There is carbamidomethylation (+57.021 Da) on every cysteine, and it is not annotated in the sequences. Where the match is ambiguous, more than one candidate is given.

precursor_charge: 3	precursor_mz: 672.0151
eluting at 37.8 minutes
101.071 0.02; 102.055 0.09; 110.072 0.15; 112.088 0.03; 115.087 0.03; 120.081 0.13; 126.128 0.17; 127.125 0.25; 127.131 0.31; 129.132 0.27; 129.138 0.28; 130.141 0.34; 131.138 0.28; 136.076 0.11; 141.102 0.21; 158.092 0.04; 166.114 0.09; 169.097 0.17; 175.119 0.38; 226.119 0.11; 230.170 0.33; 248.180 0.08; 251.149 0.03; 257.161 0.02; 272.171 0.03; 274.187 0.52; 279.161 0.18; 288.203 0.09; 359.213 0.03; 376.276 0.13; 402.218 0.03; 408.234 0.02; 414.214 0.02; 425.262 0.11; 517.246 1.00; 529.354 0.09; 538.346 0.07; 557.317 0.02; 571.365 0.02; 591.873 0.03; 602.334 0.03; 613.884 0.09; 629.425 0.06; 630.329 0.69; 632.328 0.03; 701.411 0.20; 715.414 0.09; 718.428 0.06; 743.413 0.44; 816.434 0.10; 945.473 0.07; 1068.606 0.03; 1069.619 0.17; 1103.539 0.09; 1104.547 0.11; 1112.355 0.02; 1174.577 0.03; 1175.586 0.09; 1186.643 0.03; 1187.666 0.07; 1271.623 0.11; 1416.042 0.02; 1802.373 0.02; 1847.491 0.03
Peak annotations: y1 = 175.119; y2 = 288.203; y3 = 425.262; y4 = 538.346; y5 = 701.411; y6 = 816.434; y7 = 945.473; y9 = 1103.539; y10 = 1174.577; y11 = 1271.623; y1-17 = 158.092; y3-17 = 408.234; immonium E = 102.055; immonium H = 110.072; immonium R-17 = 112.088; immonium Y = 136.076; y9 isotope = 1104.547
Best match: TKGDDLLPAGTEDYIHIR (99%)
PTMs: none; Calculated monoisotopic mass: 2013.0167 Da; Precursor mass error: +3.3 ppm; Explained intensity: 20%; Bond coverage: 10 of 17; From protein: Eukaryotic translation initiation factor 1b (EIF1B, O60739); Residues: 17-34; Taxon: Homo sapiens

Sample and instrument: Taxonomy: Homo sapiens. The sample: strain: U1810; material: lung cancer cell line cells; time: 32 h after transfection; method: TMT-10plex, HiRIEF, Q Exactive. Spectra were acquired by HCD fragmentation.